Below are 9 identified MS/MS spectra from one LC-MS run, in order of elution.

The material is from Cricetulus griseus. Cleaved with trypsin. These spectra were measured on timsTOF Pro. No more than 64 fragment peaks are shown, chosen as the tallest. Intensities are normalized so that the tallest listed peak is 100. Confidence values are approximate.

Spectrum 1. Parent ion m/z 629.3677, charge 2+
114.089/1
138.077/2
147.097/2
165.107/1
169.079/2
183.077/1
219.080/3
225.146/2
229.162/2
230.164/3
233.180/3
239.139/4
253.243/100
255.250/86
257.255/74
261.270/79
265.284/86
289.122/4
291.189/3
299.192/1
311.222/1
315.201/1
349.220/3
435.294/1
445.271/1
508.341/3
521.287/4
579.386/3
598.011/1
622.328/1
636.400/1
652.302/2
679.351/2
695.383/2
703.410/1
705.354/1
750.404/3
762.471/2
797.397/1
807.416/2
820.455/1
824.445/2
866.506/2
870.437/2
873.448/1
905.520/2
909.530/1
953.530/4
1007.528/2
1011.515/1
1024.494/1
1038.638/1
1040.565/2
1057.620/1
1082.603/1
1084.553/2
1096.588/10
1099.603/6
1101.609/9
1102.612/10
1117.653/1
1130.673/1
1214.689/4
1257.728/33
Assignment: (+304.21)-SEASAGK(+304.21) (90%)
Precursor mass error: -1.0 ppm
Explained intensity: 9%
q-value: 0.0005
Protein's organism: Cricetulus griseus
Residues whose order the peaks leave open: A3-S4
Peak identities: 1257.728 is precursor, 521.287 is b2, 579.386 is y3, 750.404 is b5, 508.341 is y2, 679.351 is b4, 807.416 is b6, 866.506 is y6

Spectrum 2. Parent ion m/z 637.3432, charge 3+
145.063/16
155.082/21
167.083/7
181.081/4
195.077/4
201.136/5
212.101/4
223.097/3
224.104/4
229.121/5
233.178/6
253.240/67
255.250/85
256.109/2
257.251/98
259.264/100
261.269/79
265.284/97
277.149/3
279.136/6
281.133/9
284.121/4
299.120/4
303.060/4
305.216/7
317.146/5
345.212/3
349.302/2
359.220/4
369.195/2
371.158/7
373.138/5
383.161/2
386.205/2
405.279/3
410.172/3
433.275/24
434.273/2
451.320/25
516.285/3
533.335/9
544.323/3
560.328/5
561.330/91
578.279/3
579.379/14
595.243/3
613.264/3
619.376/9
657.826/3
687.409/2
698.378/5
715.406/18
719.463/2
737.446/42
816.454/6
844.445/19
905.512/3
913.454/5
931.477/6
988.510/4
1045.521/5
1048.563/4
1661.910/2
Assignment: (+304.21)-QQPGESGGQTGQK(+304.21) (99%)
Precursor mass error: -3.8 ppm
Explained intensity: 30%
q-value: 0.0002
Protein's organism: Cricetulus griseus
Residues whose order the peaks leave open: P3-G4, T10-G11
Peak identities: 561.330 is b2, 737.446 is y4, 451.320 is y1, 433.275 is b1, 844.445 is b5, 715.406 is b4, 579.379 is y2, 533.335 is a2, 619.376 is y3-NH3, 371.158 is int(PGES), 305.216 is whole tag, 816.454 is a5, 931.477 is b6, 1045.521 is b8, 698.378 is b4-NH3, 988.510 is b7, 1048.563 is y8-H2O, 405.279 is a1, 687.409 is a4

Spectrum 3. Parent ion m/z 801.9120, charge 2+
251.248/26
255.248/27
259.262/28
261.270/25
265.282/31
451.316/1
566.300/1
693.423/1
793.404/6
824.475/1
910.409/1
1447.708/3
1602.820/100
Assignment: (+304.21)-EC(+57.02)GQMQNK(+304.21) (90%)
Precursor mass error: -3.5 ppm
Explained intensity: 45%
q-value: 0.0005
Residues whose order the peaks leave open: E1-Q4, Q6-N7
Peak identities: 1602.820 is precursor, 793.404 is precursor-NH3++, 910.409 is b5, 824.475 is y4, 451.316 is y1, 566.300 is a2, 693.423 is y3

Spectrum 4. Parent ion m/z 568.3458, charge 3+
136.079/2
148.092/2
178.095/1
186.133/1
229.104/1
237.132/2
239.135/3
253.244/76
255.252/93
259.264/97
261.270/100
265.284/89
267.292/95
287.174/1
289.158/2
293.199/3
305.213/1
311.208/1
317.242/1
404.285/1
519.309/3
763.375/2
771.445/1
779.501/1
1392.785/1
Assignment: (+304.21)-VDEDGK(+304.21)K(+304.21) (90%)
Precursor mass error: +4.3 ppm
Explained intensity: 1%
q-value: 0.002
Protein's organism: Cricetulus griseus
Residues whose order the peaks leave open: E3-D4, G5-K7
Peak identities: 519.309 is b2, 763.375 is b4, 305.213 is whole tag, 404.285 is b1

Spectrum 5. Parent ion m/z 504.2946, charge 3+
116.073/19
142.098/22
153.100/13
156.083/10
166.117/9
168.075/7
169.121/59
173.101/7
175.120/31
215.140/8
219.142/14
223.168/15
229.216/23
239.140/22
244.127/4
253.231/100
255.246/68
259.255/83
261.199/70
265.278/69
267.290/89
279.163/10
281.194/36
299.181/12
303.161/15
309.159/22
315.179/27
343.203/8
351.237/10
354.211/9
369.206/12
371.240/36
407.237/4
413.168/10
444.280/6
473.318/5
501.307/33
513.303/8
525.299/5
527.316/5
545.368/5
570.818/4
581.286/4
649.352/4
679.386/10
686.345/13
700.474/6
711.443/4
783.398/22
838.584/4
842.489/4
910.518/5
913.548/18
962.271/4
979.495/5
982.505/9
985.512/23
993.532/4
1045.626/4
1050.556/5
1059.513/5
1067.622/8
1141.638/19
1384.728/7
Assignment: (+304.21)-RGPLPAEDPVR (90%)
Precursor mass error: +2.1 ppm
Explained intensity: 14%
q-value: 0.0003
Residues whose order the peaks leave open: P3-L4, A6-E7, P9-V10
Peak identities: 371.240 is y3, 501.307 is b2-NH3, 175.120 is y1, 783.398 is y7, 686.345 is y6, 354.211 is y3-NH3, 513.303 is b7++, 1050.556 is y10, 993.532 is y9, 570.818 is b8++, 711.443 is b4-NH3

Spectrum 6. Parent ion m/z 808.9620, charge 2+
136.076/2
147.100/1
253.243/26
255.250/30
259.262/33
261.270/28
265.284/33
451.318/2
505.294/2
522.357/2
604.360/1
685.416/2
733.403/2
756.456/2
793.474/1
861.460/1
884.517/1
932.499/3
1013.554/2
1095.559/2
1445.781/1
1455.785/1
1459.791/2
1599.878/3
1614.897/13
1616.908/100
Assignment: (+304.21)-AEVEQAYAK(+304.21) (90%)
Precursor mass error: +1.7 ppm
Explained intensity: 42%
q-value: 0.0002
Residues whose order the peaks leave open: A1-E2
Peak identities: 1616.908 is precursor, 932.499 is b6, 451.318 is y1, 685.416 is y3, 733.403 is b4, 522.357 is y2, 756.456 is y4, 1013.554 is y6, 136.076 is immonium Y, 1095.559 is b7, 505.294 is b2, 884.517 is y5, 604.360 is b3, 861.460 is b5

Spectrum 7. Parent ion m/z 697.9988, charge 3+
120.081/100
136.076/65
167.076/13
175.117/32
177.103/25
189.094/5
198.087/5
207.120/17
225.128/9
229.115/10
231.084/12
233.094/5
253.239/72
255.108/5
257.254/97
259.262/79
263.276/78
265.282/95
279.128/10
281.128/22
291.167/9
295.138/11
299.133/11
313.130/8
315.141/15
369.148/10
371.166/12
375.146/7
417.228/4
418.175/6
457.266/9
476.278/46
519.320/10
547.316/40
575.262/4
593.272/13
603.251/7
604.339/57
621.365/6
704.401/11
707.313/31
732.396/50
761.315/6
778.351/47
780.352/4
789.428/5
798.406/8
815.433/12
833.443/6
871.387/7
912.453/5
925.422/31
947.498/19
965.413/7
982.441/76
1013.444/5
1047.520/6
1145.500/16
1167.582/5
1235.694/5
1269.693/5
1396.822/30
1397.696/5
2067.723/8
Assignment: (+304.21)-GNAGQTNYGFANSAMER (99%)
Precursor mass error: -0.9 ppm
Explained intensity: 47%
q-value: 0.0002
Residues whose order the peaks leave open: G1-N2, S13-E16
Peak identities: 120.081 is immonium F, 982.441 is y9, 136.076 is immonium Y, 604.339 is b4, 732.396 is b5, 778.351 is y7, 476.278 is b2, 547.316 is b3, 175.117 is y1, 707.313 is y6, 925.422 is y8, 1145.500 is y10, 593.272 is y5, 371.166 is int(NAGQ), 815.433 is b6-H2O, 704.401 is a5, 519.320 is a3, 965.413 is y9-NH3, 833.443 is b6, 418.175 is y3-NH3, 1167.582 is b9, 575.262 is y5-H2O

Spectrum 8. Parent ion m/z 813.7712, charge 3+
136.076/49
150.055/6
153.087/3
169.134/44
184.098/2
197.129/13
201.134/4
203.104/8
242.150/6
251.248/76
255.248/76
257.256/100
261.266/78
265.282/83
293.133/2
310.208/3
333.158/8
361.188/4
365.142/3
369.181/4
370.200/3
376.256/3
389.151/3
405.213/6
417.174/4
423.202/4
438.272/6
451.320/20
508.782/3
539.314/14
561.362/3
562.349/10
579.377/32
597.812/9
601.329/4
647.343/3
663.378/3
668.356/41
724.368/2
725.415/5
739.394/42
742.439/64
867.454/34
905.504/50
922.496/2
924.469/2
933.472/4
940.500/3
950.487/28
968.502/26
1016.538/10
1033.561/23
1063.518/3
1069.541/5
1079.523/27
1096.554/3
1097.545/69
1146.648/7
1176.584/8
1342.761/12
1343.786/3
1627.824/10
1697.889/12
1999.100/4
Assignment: (+304.21)-AYEAQTEPVLQYYQK(+304.21) (99%)
Precursor mass error: -2.5 ppm
Explained intensity: 56%
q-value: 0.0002
Protein's organism: Cricetulus griseus
Residues whose order the peaks leave open: P8-V9
Peak identities: 1097.545 is b7, 742.439 is y3, 905.504 is y4, 136.076 is immonium Y, 169.134 is int(PV-CO), 739.394 is b4, 668.356 is b3, 867.454 is b5, 579.377 is y2, 950.487 is b6-H2O, 1079.523 is b7-H2O, 968.502 is b6, 1033.561 is y5, 451.320 is y1, 539.314 is b2, 197.129 is int(PV), 1697.889 is b12, 1342.761 is y8, 1016.538 is y5-NH3, 562.349 is y2-NH3, 1176.584 is b8-H2O, 1146.648 is y6, 438.272 is int(PVLQ), 242.150 is int(LQ), 405.213 is int(LQY), 1069.541 is a7, 725.415 is y3-NH3, 376.256 is b1, 663.378 is y8-NH3++, 940.500 is a6

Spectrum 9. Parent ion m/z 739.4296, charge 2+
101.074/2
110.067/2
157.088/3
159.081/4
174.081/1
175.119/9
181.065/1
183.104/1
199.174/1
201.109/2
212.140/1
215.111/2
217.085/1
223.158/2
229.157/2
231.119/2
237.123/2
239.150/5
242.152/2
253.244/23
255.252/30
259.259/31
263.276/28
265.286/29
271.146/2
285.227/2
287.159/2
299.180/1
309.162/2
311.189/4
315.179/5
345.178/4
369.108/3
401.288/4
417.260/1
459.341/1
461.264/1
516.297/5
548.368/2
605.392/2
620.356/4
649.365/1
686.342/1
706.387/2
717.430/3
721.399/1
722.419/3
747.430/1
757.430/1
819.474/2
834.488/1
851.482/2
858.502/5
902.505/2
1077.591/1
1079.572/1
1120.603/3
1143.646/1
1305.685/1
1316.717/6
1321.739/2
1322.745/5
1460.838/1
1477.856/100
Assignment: (+304.21)-TVDTLQDIIR (90%)
Precursor mass error: -1.8 ppm
Explained intensity: 33%
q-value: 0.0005
Residues whose order the peaks leave open: T1-D3, Q6-D7
Peak identities: 1477.856 is precursor, 175.119 is y1, 858.502 is y7, 401.288 is y3, 620.356 is b3, 834.488 is b5, 721.399 is b4